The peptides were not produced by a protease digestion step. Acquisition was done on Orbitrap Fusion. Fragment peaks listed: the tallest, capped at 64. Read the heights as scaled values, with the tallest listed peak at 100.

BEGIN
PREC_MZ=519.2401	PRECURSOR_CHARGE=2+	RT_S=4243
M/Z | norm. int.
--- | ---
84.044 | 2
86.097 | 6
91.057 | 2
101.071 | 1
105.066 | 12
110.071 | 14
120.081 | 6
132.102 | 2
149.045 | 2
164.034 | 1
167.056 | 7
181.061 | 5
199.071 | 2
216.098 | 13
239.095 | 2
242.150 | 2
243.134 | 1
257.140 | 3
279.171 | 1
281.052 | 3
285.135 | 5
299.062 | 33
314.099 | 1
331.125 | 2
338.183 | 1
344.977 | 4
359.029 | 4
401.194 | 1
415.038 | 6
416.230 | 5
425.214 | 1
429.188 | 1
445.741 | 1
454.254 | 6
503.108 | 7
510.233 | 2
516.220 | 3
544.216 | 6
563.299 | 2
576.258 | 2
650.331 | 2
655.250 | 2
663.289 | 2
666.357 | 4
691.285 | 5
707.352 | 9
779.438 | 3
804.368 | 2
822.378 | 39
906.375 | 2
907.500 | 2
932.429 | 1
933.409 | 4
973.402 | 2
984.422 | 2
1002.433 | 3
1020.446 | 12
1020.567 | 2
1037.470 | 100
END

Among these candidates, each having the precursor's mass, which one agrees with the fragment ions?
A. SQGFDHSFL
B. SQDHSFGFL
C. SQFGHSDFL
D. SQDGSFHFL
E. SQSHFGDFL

SQDGSFHFL (D). For the b and y ions, the match counts are 5 for A, 7 for B, 5 for C, 10 for D and 5 for E.

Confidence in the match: 99%
Peak annotations: 84.04 -> imm. Q-NH3, 86.10 -> imm. L/I, 101.07 -> imm. Q, 110.07 -> imm. H, 120.08 -> imm. F, 132.10 -> y1, 199.07 -> b2-NH3, 216.10 -> b2, 279.17 -> y2, 314.10 -> b3-NH3, 331.13 -> b3, 416.23 -> y3, 429.19 -> internal-GSFH, 510.23 -> precursor-H2O++, 563.30 -> y4, 650.33 -> y5, 707.35 -> y6, 804.37 -> y7-H2O, 822.38 -> y7, 906.38 -> b8, 932.43 -> y8-H2O, 933.41 -> y8-NH3, 1037.47 -> precursor